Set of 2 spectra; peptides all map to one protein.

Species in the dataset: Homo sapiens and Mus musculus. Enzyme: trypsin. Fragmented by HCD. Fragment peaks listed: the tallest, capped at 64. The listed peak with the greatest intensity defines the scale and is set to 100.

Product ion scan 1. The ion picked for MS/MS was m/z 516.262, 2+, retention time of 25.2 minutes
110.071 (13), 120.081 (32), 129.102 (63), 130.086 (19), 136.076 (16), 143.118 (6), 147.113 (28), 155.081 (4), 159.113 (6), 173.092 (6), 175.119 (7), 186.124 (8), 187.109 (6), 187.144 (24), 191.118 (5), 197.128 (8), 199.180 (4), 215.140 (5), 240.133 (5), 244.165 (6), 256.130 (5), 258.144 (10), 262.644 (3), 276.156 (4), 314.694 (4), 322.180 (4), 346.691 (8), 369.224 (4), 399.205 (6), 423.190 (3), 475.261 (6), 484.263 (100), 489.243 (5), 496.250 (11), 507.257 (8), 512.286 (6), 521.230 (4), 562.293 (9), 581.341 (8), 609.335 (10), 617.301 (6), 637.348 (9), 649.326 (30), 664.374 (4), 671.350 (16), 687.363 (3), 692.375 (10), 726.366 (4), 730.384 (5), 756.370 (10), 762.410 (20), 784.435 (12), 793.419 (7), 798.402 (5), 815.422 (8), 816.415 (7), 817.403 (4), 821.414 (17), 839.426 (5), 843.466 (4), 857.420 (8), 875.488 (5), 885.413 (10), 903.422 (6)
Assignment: [-17.0265]-QIDRIM[+15.9949]EK
Est. probability: 0.99
Fragment matches:
| m/z | ion |
|---|---|
| 129.102 | y1-H2O |
| 130.086 | y1-NH3 |
| 147.113 | y1 |
| 197.128 | a2 |
| 258.144 | y2-H2O |
| 276.156 | y2 |
| 314.694 | y5-CH4SO++ |
| 346.691 | y5++ |
| 423.190 | y3 |
| 484.263 | precursor-CH4SO++ |
| 496.250 | b4 |
| 507.257 | precursor-H2O++ |
| 581.341 | a5 |
| 609.335 | b5 |
| 692.375 | y5 |
| 756.370 | b6 |
| 821.414 | b7-CH4SO |
| 857.420 | a7 |
| 885.413 | b7 |

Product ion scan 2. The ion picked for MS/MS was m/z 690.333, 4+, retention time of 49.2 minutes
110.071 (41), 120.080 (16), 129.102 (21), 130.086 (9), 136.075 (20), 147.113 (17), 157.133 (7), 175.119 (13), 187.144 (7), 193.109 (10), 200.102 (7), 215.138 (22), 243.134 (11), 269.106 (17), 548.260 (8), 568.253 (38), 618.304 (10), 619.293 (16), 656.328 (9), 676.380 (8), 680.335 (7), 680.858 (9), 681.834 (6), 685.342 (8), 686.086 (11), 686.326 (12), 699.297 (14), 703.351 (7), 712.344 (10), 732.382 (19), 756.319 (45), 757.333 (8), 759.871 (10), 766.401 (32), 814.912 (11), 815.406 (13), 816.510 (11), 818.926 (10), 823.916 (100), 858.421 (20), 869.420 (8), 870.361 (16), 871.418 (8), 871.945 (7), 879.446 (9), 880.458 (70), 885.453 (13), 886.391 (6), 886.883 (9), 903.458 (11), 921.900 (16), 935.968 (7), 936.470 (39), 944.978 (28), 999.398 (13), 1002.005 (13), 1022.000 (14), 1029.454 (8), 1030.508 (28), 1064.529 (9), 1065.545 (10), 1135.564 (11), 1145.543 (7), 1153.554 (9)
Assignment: HMALDMGNEIDTQNRQIDRIMEK
Est. probability: 0.99
Fragment matches:
| m/z | ion |
|---|---|
| 110.071 | H immonium |
| 129.102 | y1-H2O |
| 130.086 | y1-NH3 |
| 147.113 | y1 |
| 215.138 | internal-EI-CO |
| 243.134 | internal-EI |
| 269.106 | b2 |
| 568.253 | b5 |
| 676.380 | y5 |
| 686.086 | precursor-NH3++++ |
| 699.297 | b6 |
| 756.319 | b7 |
| 766.401 | y12++ |
| 814.912 | y13-H2O++ |
| 815.406 | y13-NH3++ |
| 823.916 | y13++ |
| 870.361 | b8 |
| 871.418 | b22+++ |
| 871.945 | y14-NH3++ |
| 880.458 | y14++ |
| 935.968 | y15-H2O++ |
| 936.470 | y15-NH3++ |
| 944.978 | y15++ |
| 999.398 | b9 |
| 1002.005 | y16++ |
| 1022.000 | y17-NH3++ |
| 1030.508 | y17++ |
| 1153.554 | y19++ |

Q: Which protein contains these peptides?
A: Synaptosomal-associated protein 25 (SNAP25, P60880, Homo sapiens).

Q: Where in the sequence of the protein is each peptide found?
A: HMALDMGNEIDTQNRQIDRIMEK (162-184), QIDRIMEK (177-184).

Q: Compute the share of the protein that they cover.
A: 11% coverage, from 23 of 206 residues.